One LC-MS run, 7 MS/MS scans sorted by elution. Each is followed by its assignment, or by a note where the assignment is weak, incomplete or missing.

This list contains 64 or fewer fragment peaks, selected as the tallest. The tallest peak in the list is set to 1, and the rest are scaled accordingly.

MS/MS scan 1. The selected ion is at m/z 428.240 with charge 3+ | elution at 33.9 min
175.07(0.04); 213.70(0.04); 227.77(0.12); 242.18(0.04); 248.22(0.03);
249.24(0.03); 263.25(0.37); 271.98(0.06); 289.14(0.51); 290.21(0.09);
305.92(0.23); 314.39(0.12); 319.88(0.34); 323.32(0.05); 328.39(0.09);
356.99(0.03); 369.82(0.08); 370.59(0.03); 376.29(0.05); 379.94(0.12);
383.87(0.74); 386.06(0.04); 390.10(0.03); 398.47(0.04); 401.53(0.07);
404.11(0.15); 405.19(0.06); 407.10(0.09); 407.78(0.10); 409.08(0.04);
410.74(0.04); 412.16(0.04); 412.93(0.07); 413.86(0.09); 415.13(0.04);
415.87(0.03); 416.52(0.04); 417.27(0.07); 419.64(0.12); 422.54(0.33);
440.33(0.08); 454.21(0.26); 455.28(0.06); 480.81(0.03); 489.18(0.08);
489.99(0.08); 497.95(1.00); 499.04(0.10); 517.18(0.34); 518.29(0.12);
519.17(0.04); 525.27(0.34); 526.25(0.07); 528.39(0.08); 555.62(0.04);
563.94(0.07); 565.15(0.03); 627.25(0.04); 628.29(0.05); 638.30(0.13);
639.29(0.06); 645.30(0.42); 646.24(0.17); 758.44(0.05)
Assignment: [TMT6plex]-SHALQLN[Deamidated]NR
Match confidence: near certain, 99%
Theoretical neutral mass: 1281.6992 Da | Bond coverage: 7 of 8 | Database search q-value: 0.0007
Labelled peaks: y1 +R at 175.07, y2 +N at 289.14, y3 +N[Deamidated] at 404.11, y4 +L at 517.18, y5 +Q at 645.30, y6 +L at 758.44, y6(2+) at 379.94, b2 +[TMT6plex]-SH at 454.21, b2(2+) at 227.77, b3 +A at 525.27, b3(2+) at 263.25, b4 +L at 638.30, b4(2+) at 319.88, b5(2+) +Q at 383.87, b6(2+) +L at 440.33, b7(2+) +N[Deamidated] at 497.95, b7-NH3(2+) or b7-H2O(2+) at 489.18, p-H2O(3+) at 422.54, y3 M+1 at 405.19, b2 M+1 at 455.28, y4 M+1 at 518.29, b3 M+1 at 526.25, b4 M+1 at 639.29, y5 M+1 at 646.24

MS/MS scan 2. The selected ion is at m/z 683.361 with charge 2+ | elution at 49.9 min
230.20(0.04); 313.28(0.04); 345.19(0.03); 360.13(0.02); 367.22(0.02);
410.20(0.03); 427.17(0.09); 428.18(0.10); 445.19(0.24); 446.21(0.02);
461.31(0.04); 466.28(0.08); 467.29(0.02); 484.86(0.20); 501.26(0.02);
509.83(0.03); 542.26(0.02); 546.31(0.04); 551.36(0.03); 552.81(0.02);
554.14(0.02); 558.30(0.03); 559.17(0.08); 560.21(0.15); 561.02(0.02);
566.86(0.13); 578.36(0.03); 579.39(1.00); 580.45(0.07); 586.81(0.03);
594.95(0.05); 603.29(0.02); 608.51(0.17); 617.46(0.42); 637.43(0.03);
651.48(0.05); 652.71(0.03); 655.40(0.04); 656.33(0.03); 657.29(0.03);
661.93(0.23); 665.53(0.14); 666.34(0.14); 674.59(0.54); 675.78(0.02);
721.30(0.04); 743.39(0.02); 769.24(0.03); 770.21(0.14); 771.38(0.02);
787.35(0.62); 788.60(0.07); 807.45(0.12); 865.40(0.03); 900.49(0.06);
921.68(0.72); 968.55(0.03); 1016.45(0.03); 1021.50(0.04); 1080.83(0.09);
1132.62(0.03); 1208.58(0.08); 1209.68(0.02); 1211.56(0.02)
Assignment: [TMT6plex]-HVIPMNPNTN
Match confidence: near certain, 99%
Theoretical neutral mass: 1364.7074 Da | Bond coverage: 7 of 9 | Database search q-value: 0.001 | Taxon: Homo sapiens | Cleavage: one end was not made by the enzyme
Labelled peaks: y4 at 445.19, y5 +N at 559.17, y7 +PM at 787.35, y8 +I at 900.49, b1 +[TMT6plex]-H at 367.22, b2 +V at 466.28, b3 +I at 579.39, b5 +PM at 807.45, b6 +N at 921.68, b8 +PN at 1132.62, b8(2+) at 566.86, b9(2+) +T at 617.46, y4-H2O at 427.17, y4-NH3 at 428.18, y5-NH3 at 542.26, y7-H2O at 769.24, y7-NH3 at 770.21, b9-H2O(2+) at 608.51, a3 at 551.36, p-H2O(2+) at 674.59, y4 M+1 at 446.21, b2 M+1 at 467.29, b3 M+1 at 580.45, y7-NH3 M+1 at 771.38

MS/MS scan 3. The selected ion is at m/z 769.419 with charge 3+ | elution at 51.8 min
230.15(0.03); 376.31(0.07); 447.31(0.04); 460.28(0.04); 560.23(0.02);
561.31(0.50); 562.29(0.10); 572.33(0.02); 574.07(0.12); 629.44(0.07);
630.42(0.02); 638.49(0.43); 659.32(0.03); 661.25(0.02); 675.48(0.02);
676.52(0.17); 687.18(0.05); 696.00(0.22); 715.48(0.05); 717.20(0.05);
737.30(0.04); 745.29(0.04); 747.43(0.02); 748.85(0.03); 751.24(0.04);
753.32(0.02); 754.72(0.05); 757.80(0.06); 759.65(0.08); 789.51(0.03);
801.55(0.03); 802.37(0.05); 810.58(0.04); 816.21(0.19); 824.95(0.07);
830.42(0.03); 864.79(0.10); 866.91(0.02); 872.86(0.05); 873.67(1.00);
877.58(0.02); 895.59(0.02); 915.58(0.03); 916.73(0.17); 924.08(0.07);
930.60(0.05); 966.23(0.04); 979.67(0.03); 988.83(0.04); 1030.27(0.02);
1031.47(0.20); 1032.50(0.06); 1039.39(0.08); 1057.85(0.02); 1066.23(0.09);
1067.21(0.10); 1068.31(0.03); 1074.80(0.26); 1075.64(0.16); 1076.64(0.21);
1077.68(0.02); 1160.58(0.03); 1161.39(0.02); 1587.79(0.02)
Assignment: [TMT6plex]-TENLNDDEK[TMT6plex]LN[Deamidated]NAK[TMT6plex]
Match confidence: likely, 75%
Alternative assignments: [TMT6plex]-TENLNDDEK[TMT6plex]LNN[Deamidated]AK[TMT6plex], long shot, 25%
Taxon: Homo sapiens
Labelled peaks for the first candidate: y1 +K[TMT6plex] at 376.31, y2 +A at 447.31, y3 +N at 561.31, y4 +N[Deamidated] at 676.52, y5 +L at 789.51, y7(2+) +EK[TMT6plex] at 638.49, y8(2+) +D at 696.00, y9(2+) +D at 753.32, y10(2+) +N at 810.58, y11(2+) +L at 866.91, y12(2+) +N at 924.08, y13(2+) +E at 988.83, b2 +[TMT6plex]-TE at 460.28, b6 at 916.73, b7 +D at 1031.47, b8 +E at 1160.58, b9(2+) +K[TMT6plex] at 759.65, b10(2+) +L at 816.21, b11(2+) +N[Deamidated] at 873.67, b12(2+) +N at 930.60, b13(2+) +A at 966.23, y7-H2O(2+) at 629.44, y13-H2O(2+) at 979.67, y6(2+) or b3 at 574.07, y3 M+1 at 562.29, b7 M+1 at 1032.50, b8 M+1 at 1161.39

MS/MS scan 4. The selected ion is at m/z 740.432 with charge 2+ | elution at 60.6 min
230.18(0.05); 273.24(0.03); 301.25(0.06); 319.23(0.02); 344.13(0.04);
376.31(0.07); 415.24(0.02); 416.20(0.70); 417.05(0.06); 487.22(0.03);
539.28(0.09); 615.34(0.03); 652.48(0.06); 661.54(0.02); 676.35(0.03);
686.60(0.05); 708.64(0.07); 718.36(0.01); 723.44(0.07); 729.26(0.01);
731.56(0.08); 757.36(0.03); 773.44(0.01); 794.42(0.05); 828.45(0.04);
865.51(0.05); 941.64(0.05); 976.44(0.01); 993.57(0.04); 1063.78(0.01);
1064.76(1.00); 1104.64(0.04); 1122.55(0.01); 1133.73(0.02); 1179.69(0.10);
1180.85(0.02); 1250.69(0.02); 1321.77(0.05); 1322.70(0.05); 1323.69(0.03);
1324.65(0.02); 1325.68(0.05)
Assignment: [TMT6plex]-AN[Deamidated]AQAAALYK[TMT6plex]
Match confidence: near certain, 98%
Theoretical neutral mass: 1478.8499 Da | Bond coverage: 9 of 9 | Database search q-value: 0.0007 | Taxon: Homo sapiens
Labelled peaks: y1 +K[TMT6plex] at 376.31, y2 +Y at 539.28, y3 +L at 652.48, y4 +A at 723.44, y5 +A at 794.42, y6 +A at 865.51, y7 +Q at 993.57, y8 +A at 1064.76, y9 +N[Deamidated] at 1179.69, b1 +[TMT6plex]-A at 301.25, b2 +N[Deamidated] at 416.20, b3 +A at 487.22, b4 +Q at 615.34, b6 +AA at 757.36, b7 +A at 828.45, b8 +L at 941.64, b9 +Y at 1104.64, a1 at 273.24, p-H2O(2+) at 731.56, b2 M+1 at 417.05, y9 M+1 at 1180.85

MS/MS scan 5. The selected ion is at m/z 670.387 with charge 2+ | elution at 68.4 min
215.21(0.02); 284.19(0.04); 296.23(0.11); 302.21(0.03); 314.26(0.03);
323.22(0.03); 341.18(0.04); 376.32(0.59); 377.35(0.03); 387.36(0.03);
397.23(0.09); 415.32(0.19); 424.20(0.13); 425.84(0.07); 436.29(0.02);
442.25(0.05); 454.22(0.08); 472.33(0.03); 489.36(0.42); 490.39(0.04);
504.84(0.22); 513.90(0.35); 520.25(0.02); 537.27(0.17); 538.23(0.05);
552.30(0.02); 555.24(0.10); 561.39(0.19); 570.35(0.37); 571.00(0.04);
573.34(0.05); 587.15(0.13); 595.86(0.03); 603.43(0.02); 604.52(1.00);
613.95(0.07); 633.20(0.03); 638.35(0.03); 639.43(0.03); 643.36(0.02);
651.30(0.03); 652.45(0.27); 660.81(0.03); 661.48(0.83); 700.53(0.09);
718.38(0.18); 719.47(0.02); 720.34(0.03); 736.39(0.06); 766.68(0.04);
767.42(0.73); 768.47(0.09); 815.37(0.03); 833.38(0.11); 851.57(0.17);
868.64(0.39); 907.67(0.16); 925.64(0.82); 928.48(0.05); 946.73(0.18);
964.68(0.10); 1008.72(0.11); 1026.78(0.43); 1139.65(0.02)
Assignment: LSITGTYDLK[TMT6plex]
Match confidence: near certain, 99%
Theoretical neutral mass: 1338.7598 Da | Bond coverage: 9 of 9 | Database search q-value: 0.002 | Taxon: Homo sapiens
Labelled peaks: y1 +K[TMT6plex] at 376.32, y2 +L at 489.36, y3 +D at 604.52, y4 +Y at 767.42, y5 +T at 868.64, y6 +G at 925.64, y7 +T at 1026.78, y7(2+) at 513.90, y8 +I at 1139.65, y8(2+) at 570.35, y9(2+) +S at 613.95, b3 +LSI at 314.26, b4 +T at 415.32, b5 +G at 472.33, b6 +T at 573.34, b7 +Y at 736.39, b8 +D at 851.57, b9 +L at 964.68, y6-H2O at 907.67, y7-H2O at 1008.72, y7-H2O(2+) at 504.84, y8-H2O(2+) at 561.39, b3-H2O at 296.23, b4-H2O at 397.23, b6-H2O at 555.24, b7-H2O at 718.38, b8-H2O at 833.38, b9-H2O at 946.73, a4 at 387.36, p-H2O(2+) at 661.48, y1 M+1 at 377.35, y2 M+1 at 490.39, b7-H2O M+1 at 719.47, y4 M+1 at 768.47

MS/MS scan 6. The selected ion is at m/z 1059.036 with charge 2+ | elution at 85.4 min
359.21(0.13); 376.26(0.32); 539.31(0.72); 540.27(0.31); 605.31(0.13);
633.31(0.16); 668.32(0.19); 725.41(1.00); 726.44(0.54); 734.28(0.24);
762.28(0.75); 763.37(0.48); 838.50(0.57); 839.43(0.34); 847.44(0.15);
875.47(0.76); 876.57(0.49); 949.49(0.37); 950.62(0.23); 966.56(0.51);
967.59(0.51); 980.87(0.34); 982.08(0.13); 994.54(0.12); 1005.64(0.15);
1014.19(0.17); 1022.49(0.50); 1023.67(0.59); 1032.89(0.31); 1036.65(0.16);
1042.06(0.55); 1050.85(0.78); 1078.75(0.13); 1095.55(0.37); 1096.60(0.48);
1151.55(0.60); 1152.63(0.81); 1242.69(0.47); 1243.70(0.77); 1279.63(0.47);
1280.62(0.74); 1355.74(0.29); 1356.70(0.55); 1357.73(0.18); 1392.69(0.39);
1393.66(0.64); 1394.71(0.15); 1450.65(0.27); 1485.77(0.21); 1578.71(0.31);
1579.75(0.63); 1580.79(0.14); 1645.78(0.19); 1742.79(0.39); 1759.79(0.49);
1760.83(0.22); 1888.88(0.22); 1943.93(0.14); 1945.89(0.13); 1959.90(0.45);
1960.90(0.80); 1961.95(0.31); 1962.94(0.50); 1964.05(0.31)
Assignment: [TMT6plex]-Q[Deamidated]NC[Carbamidomethyl]ELFEQLGEYK[TMT6plex]
Match confidence: likely, 70%
Alternative assignments: [TMT6plex]-QN[Deamidated]C[Carbamidomethyl]ELFEQLGEYK[TMT6plex], long shot, 30%
Taxon: Homo sapiens
Labelled peaks for the first candidate: y1 +K[TMT6plex] at 376.26, y2 +Y at 539.31, y3 +E at 668.32, y4 +G at 725.41, y5 +L at 838.50, y6 +Q at 966.56, y7 +E at 1095.55, y8 +F at 1242.69, y9 +L at 1355.74, b1 +[TMT6plex]-Q[Deamidated] at 359.21, b3 +NC[Carbamidomethyl] at 633.31, b4 +E at 762.28, b5 +L at 875.47, b6 +F at 1022.49, b7 +E at 1151.55, b8 +Q at 1279.63, b9 +L at 1392.69, b11 +GE at 1578.71, a3 at 605.31, a4 at 734.28, a5 at 847.44, a6 at 994.54, y2 M+1 at 540.27, y4 M+1 at 726.44, b4 M+1 at 763.37, y5 M+1 at 839.43, b5 M+1 at 876.57

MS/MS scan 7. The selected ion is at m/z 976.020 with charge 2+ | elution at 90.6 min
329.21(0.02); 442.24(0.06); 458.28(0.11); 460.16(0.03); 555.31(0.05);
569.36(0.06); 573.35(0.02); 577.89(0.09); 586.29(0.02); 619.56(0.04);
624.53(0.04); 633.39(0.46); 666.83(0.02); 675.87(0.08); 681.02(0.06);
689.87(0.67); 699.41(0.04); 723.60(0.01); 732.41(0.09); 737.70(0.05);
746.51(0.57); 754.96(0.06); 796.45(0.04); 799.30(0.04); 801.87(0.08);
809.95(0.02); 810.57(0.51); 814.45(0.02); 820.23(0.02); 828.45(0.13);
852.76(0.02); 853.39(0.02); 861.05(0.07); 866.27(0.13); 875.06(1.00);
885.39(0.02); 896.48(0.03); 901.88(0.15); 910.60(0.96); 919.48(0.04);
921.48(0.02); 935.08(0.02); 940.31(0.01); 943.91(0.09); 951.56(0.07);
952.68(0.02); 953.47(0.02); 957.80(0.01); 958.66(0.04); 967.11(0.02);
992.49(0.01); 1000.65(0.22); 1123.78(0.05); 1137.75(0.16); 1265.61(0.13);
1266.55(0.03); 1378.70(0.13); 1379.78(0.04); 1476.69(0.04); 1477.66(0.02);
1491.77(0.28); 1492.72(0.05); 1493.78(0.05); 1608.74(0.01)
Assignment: [TMT6plex]-IDQLEGDHQLIQEAL
Match confidence: near certain, 99%
Theoretical neutral mass: 1950.0261 Da | Bond coverage: 12 of 14 | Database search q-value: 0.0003 | Taxon: Homo sapiens | Cleavage: one end was not made by the enzyme
Labelled peaks: y4 at 460.16, y5 +I at 573.35, y8 +HQL at 951.56, b2 +[TMT6plex]-ID at 458.28, b3 +Q at 586.29, b4 +L at 699.41, b5 +E at 828.45, b6 +G at 885.39, b7 +D at 1000.65, b8 +H at 1137.75, b9 +Q at 1265.61, b9(2+) at 633.39, b10 +L at 1378.70, b10(2+) at 689.87, b11 +I at 1491.77, b11(2+) at 746.51, b13(2+) +QE at 875.06, b14(2+) +A at 910.60, y4-H2O at 442.24, y5-H2O at 555.31, y7-H2O at 796.45, y13-NH3 at 1476.69, b3-NH3 at 569.36, b12(2+) or b5-H2O at 810.57, y8 M+1 at 952.68, b9 M+1 at 1266.55, b10 M+1 at 1379.78, y13-NH3 M+1 at 1477.66, b11 M+1 at 1492.72

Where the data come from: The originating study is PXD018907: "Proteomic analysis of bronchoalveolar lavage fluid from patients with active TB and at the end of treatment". The analysed material came from Homo sapiens. Recorded for this sample: material: bronchoalveolar lavage fluid supernatant; mixed groups: active TB pretreatment and end of treatment in one TMT set; extract: albumin and IgG depleted, C18 StageTip fractionated peptides; fraction: fraction 3. The peptides result from digestion with trypsin. Instrument = Orbitrap Fusion Lumos; fragmentation = CID. Low-resolution MS/MS; allow 0.5 m/z on fragment masses.